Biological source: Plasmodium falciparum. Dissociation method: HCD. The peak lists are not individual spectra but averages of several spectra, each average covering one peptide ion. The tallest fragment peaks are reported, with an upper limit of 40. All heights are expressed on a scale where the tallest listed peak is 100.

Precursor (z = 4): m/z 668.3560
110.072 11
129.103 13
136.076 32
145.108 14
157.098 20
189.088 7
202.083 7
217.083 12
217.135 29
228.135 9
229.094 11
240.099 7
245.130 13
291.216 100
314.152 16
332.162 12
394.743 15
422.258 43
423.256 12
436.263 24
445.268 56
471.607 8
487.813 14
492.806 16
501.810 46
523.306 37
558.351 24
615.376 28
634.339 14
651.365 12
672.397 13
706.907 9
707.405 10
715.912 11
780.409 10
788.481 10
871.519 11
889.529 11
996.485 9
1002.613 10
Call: [+144.1021]-K[+144.1021]ELETILNNSPFSEEQTMK[+144.1021] (0.99)
Modified residues: an iTRAQ 4-plex tag on the N-terminus, an iTRAQ 4-plex tag on K1 and an iTRAQ 4-plex tag on K19 | Formula: C108[13C]9H192N27[15N]3O38S | Source protein: High molecular weight rhoptry protein 2 (RhopH2, C0H571) | Location: 1009-1027
Fragment annotation:
y1	291.216
y2	422.258
y3	523.306
y4	651.365
y5	780.409
y7	996.485
b4	788.481
b4²⁺	394.743
b5	889.529
b5²⁺	445.268
b6	1002.613
b6²⁺	501.810
b7²⁺	558.351
b8²⁺	615.376
b9²⁺	672.397
b10²⁺	715.912
y4-NH3	634.339
b5-H2O	871.519
b5-H2O²⁺	436.263
b6-H2O²⁺	492.806
b10-H2O²⁺	706.907
b10-NH3²⁺	707.405
int SE-CO	189.088
int NS	202.083
int SE	217.083
int PF-CO	217.135
int LN	228.135
int NN	229.094
int PF	245.130
int SPF-H2O	314.152
int SPF	332.162
tag ion	145.108
y2 iso1	423.256